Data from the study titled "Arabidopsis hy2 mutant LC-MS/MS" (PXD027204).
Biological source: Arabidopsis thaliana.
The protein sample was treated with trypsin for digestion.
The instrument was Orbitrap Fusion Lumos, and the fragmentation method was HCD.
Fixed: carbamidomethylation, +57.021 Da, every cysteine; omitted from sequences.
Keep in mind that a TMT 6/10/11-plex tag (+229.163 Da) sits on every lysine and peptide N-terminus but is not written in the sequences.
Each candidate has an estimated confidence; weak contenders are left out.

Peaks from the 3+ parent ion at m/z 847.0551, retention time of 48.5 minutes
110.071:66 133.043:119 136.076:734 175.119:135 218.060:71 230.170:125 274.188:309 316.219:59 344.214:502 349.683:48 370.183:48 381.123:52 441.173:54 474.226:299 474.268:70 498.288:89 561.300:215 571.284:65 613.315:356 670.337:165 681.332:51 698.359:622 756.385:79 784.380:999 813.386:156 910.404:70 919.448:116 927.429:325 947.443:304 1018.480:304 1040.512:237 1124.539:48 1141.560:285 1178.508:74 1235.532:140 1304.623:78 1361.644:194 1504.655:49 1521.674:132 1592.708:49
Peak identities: 110.071 is Imm-H, 133.043 is Imm-C(cam), 136.076 is Imm-Y, 175.119 is y1, 218.060 is int. CG, 230.170 is whole tag, 274.188 is y2, 316.219 is a1, 344.214 is b1, 349.683 is y6(2+), 381.123 is int. CGY, 441.173 is int. PGDGN, 474.268 is y4, 498.288 is b3, 561.300 is y5, 571.284 is y10(2+), 613.315 is b4, 670.337 is b5, 681.332 is y12(2+), 698.359 is y6, 756.385 is a6, 784.380 is b6, 813.386 is y7, 910.404 is y8-17, 919.448 is a7, 927.429 is y8, 947.443 is b7, 1018.480 is b8, 1040.512 is y9, 1124.539 is y10-17, 1141.560 is y10, 1178.508 is b9, 1235.532 is b10, 1304.623 is y11, 1361.644 is y12, 1504.655 is y13-17, 1521.674 is y13, 1592.708 is y14
Best hit: NPGDGNYACGYTLNDHSAEVR, probability 99%
PTMs: only the fixed ones | Chemical formula: C103[13C]4H160N31[15N]O38S | Theoretical neutral mass: 2538.1397 Da | Mass error: +1.5 ppm | Intensity explained: 96% | Backbone bonds with an ion: 18 of 20 | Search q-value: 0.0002 | Observed mass: 2538.143 Da